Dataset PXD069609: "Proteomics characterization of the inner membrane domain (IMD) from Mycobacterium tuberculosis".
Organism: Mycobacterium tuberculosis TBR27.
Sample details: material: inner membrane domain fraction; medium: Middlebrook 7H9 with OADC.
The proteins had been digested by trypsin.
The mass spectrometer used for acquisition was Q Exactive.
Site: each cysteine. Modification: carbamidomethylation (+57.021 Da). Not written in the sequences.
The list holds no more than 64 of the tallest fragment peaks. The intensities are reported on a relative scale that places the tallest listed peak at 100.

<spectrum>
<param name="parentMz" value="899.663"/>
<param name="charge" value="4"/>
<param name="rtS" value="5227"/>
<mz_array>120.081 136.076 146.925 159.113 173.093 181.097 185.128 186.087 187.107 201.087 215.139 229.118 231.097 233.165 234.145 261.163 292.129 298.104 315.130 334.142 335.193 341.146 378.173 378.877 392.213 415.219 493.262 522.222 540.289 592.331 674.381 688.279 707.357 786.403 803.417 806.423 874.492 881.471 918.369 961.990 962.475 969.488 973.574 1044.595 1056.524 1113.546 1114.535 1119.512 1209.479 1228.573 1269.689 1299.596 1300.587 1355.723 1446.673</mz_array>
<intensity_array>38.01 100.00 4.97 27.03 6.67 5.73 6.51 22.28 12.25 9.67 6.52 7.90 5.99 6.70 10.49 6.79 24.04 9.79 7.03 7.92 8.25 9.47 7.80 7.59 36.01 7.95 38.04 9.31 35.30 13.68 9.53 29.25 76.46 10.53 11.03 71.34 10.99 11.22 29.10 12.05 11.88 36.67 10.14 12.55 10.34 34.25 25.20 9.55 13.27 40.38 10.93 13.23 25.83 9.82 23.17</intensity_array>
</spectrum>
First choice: LDDSDAATEYQVGQELTAEIFADGSYVDVTGTSK, probability 0.99
Formula: C154H235N37O62
Intensity explained: 73%
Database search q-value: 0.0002
From protein: Large ribosomal subunit protein uL3 (rplC, P9WH87)
Organism: Mycobacterium tuberculosis
Observed mass: 3594.623 Da
Order not shown by the fragments: L1-D2, D3-A7, T8-E9, Y10-Q11, V12-I20, S33-K34
Assigned peaks: 120.081 [F immonium] | 136.076 [Y immonium] | 173.093 [int. AT] | 186.087 [int. GQ] | 201.087 [int. AE] | 215.139 [int. LT] | 229.118 [b2] | 231.097 [int. TE] | 233.165 [int. IF-CO] | 234.145 [y2] | 261.163 [int. IF] | 292.129 [int. YQ] | 315.130 [int. GQE] | 334.142 [int. FAD] | 335.193 [y3] | 392.213 [y4] | 415.219 [int. ELTA] | 493.262 [y5] | 522.222 [int. TEYQ] | 592.331 [y6] | 688.279 [b7] | 707.357 [y7] | 806.423 [y8] | 918.369 [b9] | 969.488 [y9] | 1056.524 [y10] | 1113.546 [y11] | 1114.535 [y11+i] | 1209.479 [b11] | 1228.573 [y12] | 1299.596 [y13] | 1446.673 [y14]